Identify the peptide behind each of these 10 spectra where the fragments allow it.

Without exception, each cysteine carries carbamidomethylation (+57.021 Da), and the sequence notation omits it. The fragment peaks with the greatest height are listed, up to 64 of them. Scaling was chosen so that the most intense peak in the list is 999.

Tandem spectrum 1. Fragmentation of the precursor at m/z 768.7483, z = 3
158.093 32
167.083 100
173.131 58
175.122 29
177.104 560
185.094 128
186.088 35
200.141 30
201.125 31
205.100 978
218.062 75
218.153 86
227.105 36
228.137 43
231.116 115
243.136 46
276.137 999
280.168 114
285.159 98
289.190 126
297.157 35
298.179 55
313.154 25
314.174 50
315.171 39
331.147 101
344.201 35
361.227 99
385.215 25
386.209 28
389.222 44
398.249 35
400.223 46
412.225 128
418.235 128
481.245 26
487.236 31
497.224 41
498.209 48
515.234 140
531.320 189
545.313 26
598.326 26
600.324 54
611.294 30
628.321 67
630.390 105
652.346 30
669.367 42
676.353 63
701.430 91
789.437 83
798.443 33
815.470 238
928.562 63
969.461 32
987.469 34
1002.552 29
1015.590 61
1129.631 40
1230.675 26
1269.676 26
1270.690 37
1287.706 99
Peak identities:
200.141	y2-H2O
201.125	y2-NH3
218.153	y2
280.168	internal IPS-H2O
285.159	internal NAV
289.190	y3
297.157	internal SIN-H2O
298.179	internal IPS
314.174	internal LEA
315.171	internal SIN
331.147	internal CIG
385.215	internal LEAA
386.209	internal IGTN
398.249	internal INAV
400.223	y4-H2O
412.225	internal PSIN
418.235	y4
531.320	y5
630.390	y6
701.430	y7
798.443	y8-NH3
815.470	y8
928.562	y9
1015.590	y10
1129.631	y11
1230.675	y12
1270.690	y13-NH3
1287.706	y13
Best candidate: FAIPSINCIGTNSINAVLEAAK as its M+1 isotope
Confidence in the match: likely, 75%
Other candidates: FAIPSIN(deam)CIGTNSINAVLEAAK (long shot, 25%)
The extra dalton could be deamidation or an isotope peak.

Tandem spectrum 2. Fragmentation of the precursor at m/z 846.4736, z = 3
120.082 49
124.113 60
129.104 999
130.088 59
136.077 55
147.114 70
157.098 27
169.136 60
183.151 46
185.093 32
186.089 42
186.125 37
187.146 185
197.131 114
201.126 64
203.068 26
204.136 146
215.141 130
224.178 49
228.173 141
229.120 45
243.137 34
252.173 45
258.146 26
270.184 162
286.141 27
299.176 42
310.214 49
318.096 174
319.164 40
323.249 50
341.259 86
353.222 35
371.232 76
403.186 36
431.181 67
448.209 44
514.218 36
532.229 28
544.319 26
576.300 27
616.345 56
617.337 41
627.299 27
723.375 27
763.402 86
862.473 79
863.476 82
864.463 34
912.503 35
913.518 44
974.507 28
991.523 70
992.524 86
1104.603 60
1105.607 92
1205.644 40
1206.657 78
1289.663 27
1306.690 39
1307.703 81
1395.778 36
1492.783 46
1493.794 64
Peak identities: no ion series assigned
Best candidate: unassigned

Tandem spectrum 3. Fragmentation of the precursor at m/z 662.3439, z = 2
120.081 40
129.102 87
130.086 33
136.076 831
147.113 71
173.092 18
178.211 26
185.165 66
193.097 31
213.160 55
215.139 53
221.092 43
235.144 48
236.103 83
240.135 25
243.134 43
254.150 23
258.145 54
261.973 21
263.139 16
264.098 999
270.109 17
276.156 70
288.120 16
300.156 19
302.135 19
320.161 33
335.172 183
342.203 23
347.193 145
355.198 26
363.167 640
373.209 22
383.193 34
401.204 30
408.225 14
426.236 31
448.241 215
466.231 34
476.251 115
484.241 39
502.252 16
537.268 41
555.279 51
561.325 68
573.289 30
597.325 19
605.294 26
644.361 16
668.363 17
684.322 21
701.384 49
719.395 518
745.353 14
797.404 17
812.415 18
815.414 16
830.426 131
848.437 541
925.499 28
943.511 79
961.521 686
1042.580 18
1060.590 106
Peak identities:
129.102	y1-H2O
130.086	y1-NH3
136.076	imm Y
147.113	y1
173.092	internal TA
185.165	internal VL-CO
213.160	internal VL
215.139	internal TL
235.144	internal YV-CO
243.134	internal LE
258.145	y2-H2O
263.139	internal YV
270.109	internal EGT-H2O
276.156	y2
288.120	internal EGT
300.156	internal LEG
302.135	internal TAE
342.203	internal VLE
347.193	y3
373.209	internal GTLT
401.204	internal LEGT
448.241	y4
561.325	y5
644.361	y6-H2O
701.384	y7-H2O
719.395	y7
830.426	y8-H2O
848.437	y8
943.511	y9-H2O
961.521	y9
1042.580	y10-H2O
1060.590	y10
Best candidate: (ac)-GYVLEGTLTAEK as its M+1 isotope
Confidence in the match: very likely, 90%
Other candidates: none in contention
PTMs: acetylation on the N-terminus | Bond coverage: 9 of 11

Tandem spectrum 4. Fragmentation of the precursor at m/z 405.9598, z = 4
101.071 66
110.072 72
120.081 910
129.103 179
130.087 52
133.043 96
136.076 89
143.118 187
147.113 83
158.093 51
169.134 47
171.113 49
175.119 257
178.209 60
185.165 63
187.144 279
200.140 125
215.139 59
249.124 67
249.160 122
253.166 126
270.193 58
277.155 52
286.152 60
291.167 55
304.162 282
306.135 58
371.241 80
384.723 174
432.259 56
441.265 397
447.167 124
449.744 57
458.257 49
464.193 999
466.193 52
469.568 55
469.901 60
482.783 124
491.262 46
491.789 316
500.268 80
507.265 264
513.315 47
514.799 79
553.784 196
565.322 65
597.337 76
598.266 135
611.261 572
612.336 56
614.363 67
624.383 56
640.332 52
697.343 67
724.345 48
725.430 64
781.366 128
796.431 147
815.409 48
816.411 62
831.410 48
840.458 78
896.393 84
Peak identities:
120.081	imm F
133.043	imm C(cam)
143.118	internal GL-CO
158.093	y1-NH3
171.113	internal GL
175.119	y1
187.144	a2
215.139	b2
270.193	internal LR
286.152	y2-H2O
304.162	y2
306.135	y4²⁺
371.241	b3
447.167	y3-NH3
464.193	y3
469.568	y11³⁺
469.901	y11³⁺ M+1
507.265	y12³⁺
597.337	b5
611.261	y4
640.332	internal PEKDGL
724.345	y5
725.430	b6
781.366	y6
840.458	b7
896.393	y7
Best candidate: TLRPEKDGLFCER
Confidence in the match: near certain, 99%
Other candidates: none in contention
PTMs: only the fixed ones | Bond coverage: 11 of 12

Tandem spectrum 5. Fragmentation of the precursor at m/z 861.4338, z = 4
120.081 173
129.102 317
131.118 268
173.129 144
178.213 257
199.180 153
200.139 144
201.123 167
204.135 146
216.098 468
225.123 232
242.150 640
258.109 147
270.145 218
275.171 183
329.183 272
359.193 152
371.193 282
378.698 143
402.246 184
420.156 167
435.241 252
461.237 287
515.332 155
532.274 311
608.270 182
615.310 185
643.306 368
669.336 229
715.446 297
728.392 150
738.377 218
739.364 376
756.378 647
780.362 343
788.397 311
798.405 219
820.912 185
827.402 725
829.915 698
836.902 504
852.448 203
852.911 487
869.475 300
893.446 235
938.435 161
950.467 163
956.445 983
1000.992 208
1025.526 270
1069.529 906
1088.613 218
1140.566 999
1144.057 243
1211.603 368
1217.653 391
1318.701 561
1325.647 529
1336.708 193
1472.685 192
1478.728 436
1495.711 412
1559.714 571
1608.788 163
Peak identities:
129.102	y1-H2O
173.129	internal SL-CO
201.123	internal SL
204.135	y2
216.098	internal SQ
225.123	b2-NH3
242.150	b2
258.109	internal QE
275.171	y3
329.183	internal TNL
359.193	internal SSIA
371.193	b3
420.156	internal SM(ox)NA
461.237	y5
532.274	y6
615.310	a6
643.306	b6
669.336	y7
738.377	b7-H2O
739.364	y22³⁺
780.362	y16²⁺
827.402	y9
836.902	y17²⁺
852.448	b8-NH3
869.475	b8
893.446	y18²⁺
938.435	y10-H2O
950.467	y19²⁺
956.445	y10
1000.992	y20²⁺
1025.526	b10-H2O
1069.529	y11
1140.566	y12
1144.057	y23²⁺
1211.603	y13
1325.647	y14
1472.685	y15
1495.711	y16-CH4SO
1559.714	y16
1608.788	y17-CH4SO
Best candidate: LQEANSLISSIASQTNLLSM(ox)NAAIEASHAGEAGK
Confidence in the match: very likely, 95%
Other candidates: none in contention
PTMs: oxidation on M20 | Bond coverage: 23 of 33

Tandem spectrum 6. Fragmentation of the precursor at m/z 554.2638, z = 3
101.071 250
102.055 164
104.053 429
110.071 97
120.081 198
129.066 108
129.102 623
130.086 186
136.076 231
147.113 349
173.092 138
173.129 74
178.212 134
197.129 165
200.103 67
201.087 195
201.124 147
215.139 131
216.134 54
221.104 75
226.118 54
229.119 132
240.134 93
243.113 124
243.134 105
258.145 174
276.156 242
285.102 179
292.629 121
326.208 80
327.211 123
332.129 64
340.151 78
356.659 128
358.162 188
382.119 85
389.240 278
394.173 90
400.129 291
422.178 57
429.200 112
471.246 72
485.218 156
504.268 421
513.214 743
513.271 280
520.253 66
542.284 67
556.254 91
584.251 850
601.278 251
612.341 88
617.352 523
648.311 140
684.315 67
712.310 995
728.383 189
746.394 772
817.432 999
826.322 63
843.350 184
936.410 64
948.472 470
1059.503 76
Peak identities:
101.071	imm Q
102.055	imm E
104.053	imm M
110.071	imm H
129.102	y1-H2O
130.086	y1-NH3
147.113	y1
173.092	internal AE-CO
200.103	internal AQ
201.087	internal AE
201.124	internal DL-CO
215.139	internal EI-CO
221.104	b2-CH4SO
229.119	internal DL
243.134	internal EI
258.145	y2-H2O
276.156	y2
285.102	b2
292.629	b5²⁺
332.129	internal MAE
340.151	internal EID-H2O
356.659	b6²⁺
358.162	internal EID
382.119	b3-H2O
389.240	y3
400.129	b3
422.178	b7²⁺
429.200	internal AEID
471.246	internal EIDL
485.218	a4
504.268	y4
513.214	b4
520.253	b5-CH4SO
556.254	a5
584.251	b5
617.352	y5
648.311	b6-CH4SO
684.315	a6
712.310	b6
728.383	y6-H2O
746.394	y6
817.432	y7
826.322	b7-NH3
843.350	b7
948.472	y8
1059.503	y9-NH3
Best candidate: M(ox)HDLAQMAEIDLEK as its M+1 isotope
Confidence in the match: near certain, 99%
Other candidates: none in contention
PTMs: oxidation on M1 | Bond coverage: 12 of 13

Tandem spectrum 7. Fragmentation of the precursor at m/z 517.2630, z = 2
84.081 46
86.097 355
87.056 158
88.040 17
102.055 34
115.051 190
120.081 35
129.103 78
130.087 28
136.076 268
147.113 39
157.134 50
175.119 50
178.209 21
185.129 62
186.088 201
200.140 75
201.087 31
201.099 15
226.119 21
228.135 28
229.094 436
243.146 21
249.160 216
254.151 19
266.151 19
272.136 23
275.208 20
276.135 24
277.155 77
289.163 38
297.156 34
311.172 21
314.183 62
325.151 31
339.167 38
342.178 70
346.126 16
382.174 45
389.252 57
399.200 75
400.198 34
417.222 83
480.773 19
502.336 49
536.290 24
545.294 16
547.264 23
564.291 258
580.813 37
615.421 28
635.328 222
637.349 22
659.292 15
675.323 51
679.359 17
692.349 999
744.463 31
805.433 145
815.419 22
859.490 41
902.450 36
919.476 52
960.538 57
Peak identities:
86.097	imm L/I
87.056	imm N
120.081	imm F
175.119	y1
200.140	internal NL-CO
228.135	internal NL
272.136	y2-NH3
276.135	internal FQ
289.163	y2
400.198	y3-NH3
417.222	y3
547.264	y4-NH3
564.291	y4
635.328	y5
675.323	y6-NH3
692.349	y6
805.433	y7
902.450	y8-NH3
919.476	y8
Best candidate: (ac)-ANLGAFQNR as its M+1 isotope
Confidence in the match: toss-up, 60%
Other candidates: (ac)-AN(deam)LGAFQNR (long shot, 30%)
The extra dalton could be deamidation or an isotope peak.

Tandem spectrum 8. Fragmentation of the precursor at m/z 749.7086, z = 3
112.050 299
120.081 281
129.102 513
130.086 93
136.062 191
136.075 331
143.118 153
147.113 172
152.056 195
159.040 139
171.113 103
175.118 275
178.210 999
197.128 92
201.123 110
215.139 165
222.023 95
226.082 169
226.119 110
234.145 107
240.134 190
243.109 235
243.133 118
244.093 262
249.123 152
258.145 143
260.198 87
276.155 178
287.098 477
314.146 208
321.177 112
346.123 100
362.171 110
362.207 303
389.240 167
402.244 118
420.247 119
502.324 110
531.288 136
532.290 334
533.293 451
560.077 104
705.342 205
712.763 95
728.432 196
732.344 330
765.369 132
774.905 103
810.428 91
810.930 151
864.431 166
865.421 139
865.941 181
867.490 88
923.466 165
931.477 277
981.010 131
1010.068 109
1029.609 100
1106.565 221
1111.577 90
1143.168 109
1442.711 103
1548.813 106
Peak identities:
129.102	y1-H2O
130.086	y1-NH3
147.113	y1
234.145	y2
314.146	internal NQA
321.177	y3
346.123	internal TED
420.247	y4
765.369	y7
774.905	y14²⁺
810.428	y15²⁺
810.930	y15²⁺ M+1
864.431	y8
865.421	y8 M+1
865.941	y16-NH3²⁺
931.477	y17²⁺
981.010	y18²⁺
1106.565	y10
1548.813	y14
Best candidate: (ac)-DQ(deam)VNQALDTINKVTEDVSSK
Confidence in the match: toss-up, 50%
Other candidates: (ac)-DQVNQALDTINKVTEDVSSK as its M+1 isotope (toss-up, 40%)
The extra dalton could be deamidation or an isotope peak.

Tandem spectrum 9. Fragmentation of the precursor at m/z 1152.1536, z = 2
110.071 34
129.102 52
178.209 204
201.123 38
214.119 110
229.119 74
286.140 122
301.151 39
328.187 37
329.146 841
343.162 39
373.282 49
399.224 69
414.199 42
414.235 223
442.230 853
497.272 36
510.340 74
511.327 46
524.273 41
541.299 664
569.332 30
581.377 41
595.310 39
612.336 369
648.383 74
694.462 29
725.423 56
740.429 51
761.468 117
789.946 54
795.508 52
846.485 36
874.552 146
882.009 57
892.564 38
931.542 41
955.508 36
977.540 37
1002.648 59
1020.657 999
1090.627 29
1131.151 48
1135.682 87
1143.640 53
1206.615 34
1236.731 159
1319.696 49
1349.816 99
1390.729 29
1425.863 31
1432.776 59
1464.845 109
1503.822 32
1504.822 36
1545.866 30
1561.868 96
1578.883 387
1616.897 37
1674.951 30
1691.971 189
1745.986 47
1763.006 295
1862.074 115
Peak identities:
110.071	imm H
129.102	y1-H2O
328.187	internal DIV
343.162	internal IND
373.282	y3
399.224	internal DIVA
414.199	internal AIND
442.230	internal TDPK
510.340	y4
511.327	internal PKTLA
581.377	y5
648.383	internal PKTLAH
694.462	y6
789.946	y14²⁺
795.508	y7
846.485	y15²⁺
882.009	y16²⁺
931.542	y17²⁺
1002.648	y9-H2O
1020.657	y9
1135.682	y10
1236.731	y11
1349.816	y12
1464.845	y13
1561.868	y14-NH3
1578.883	y14
1674.951	y15-NH3
1691.971	y15
1745.986	y16-NH3
1763.006	y16
1862.074	y17
Best candidate: (ac)-GIDIVAINDLTDPKTLAHLLK as its M+1 isotope
Confidence in the match: near certain, 99%
Other candidates: none in contention
PTMs: acetylation on the N-terminus | Bond coverage: 14 of 20

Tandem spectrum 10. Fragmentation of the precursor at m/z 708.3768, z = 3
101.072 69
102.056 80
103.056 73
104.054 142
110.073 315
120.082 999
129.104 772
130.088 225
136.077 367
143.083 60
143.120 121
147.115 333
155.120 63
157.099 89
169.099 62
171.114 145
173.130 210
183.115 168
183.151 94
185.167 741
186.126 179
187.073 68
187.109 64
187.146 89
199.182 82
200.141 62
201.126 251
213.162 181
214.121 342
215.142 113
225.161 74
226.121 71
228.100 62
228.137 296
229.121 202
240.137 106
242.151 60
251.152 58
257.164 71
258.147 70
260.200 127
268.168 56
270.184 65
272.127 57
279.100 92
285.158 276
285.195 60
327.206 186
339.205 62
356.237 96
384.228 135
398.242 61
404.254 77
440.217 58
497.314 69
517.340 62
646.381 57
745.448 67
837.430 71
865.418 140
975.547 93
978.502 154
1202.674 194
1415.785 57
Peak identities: no ion series assigned
Best candidate: not identified

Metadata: The material is from Borreliella burgdorferi.